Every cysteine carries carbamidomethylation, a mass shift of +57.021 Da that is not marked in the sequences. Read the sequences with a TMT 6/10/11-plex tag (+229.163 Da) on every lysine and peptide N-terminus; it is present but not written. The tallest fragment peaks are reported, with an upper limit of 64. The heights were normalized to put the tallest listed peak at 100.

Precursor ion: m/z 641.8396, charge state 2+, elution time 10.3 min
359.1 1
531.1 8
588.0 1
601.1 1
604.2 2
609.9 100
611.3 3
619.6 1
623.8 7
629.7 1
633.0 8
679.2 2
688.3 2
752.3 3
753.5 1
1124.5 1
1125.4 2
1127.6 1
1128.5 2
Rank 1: EGDQM[Oxidation]TK
Conf.: fairly confident
Formula: C47[13C]8H93N11[15N]2O19S
Precursor mass error: +0.5 ppm
Cleavages seen: 1 of 6
Organism: Mus musculus
Neutral mass: 1281.665 Da
Fragment annotation:
359.1 1 none
531.1 8 b3
588.0 1 none
601.1 1 none
604.2 2 none
609.9 100 none
611.3 3 none
619.6 1 none
623.8 7 none
629.7 1 none
633.0 8 precursor-H2O++
679.2 2 none
688.3 2 none
752.3 3 y4
753.5 1 y4 M+1
1124.5 1 none
1125.4 2 none
1127.6 1 none
1128.5 2 none

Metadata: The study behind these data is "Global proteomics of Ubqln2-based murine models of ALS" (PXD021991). Species in the dataset: Homo sapiens and Mus musculus. Recorded for this sample: material: hippocampus; tmt channels: Ubqln2 knockout and wild type littermates mixed; method: TMT10-plex SPS-MS3, Orbitrap Fusion; fraction: 8. Protease for the digest: trypsin. Note that fragmentation was by CID. Expect fragment mass errors of up to 0.5 m/z.